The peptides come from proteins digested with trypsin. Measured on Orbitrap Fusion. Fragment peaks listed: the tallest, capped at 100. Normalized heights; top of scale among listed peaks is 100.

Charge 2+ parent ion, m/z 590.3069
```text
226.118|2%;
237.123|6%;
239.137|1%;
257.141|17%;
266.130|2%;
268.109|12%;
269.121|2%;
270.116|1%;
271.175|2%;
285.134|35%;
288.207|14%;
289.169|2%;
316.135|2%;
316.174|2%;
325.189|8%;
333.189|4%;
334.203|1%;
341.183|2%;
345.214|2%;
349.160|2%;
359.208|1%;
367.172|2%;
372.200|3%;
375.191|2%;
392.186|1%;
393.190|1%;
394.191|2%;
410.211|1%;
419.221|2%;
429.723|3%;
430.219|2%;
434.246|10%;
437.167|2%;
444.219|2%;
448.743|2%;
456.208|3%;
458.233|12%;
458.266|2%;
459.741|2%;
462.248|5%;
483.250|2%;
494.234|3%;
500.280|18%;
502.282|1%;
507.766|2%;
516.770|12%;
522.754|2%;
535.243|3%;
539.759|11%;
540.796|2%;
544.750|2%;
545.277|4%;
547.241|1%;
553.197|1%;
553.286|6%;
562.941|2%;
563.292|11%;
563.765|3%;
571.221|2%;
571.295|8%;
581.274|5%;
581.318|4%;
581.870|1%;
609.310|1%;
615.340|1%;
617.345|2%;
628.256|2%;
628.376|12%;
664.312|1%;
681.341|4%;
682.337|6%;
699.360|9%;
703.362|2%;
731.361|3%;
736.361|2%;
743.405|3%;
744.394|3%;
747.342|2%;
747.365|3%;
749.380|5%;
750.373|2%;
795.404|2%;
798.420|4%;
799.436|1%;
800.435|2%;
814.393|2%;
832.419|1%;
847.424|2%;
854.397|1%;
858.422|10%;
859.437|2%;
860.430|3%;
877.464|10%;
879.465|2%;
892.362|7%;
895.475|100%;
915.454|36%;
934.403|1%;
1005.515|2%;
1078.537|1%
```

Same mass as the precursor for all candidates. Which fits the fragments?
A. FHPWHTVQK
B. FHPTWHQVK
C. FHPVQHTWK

FHPVQHTWK (C). In terms of matched b and y ions, the counts are 4 for A, 4 for B and 10 for C.

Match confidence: 0.99
Fragment matches: 333.189 (y2 +WK) | 434.246 (y3 +T) | 571.295 (y4 +H) | 699.360 (y5 +Q) | 798.420 (y6 +V) | 895.475 (y7 +P) | 516.770 (y8^2+ +H) | 285.134 (b2 +FH) | 609.310 (b5 +PVQ) | 847.424 (b7 +HT) | 553.286 (y4-H2O) | 681.341 (y5-H2O) | 682.337 (y5-NH3) | 341.183 (y5-H2O^2+) | 877.464 (y7-H2O) | 507.766 (y8-H2O^2+) | 257.141 (a2) | 581.318 (a5) | 349.160 (internal-QHT-H2O) | 367.172 (internal-QHT) | 563.292 (internal-PVQHT)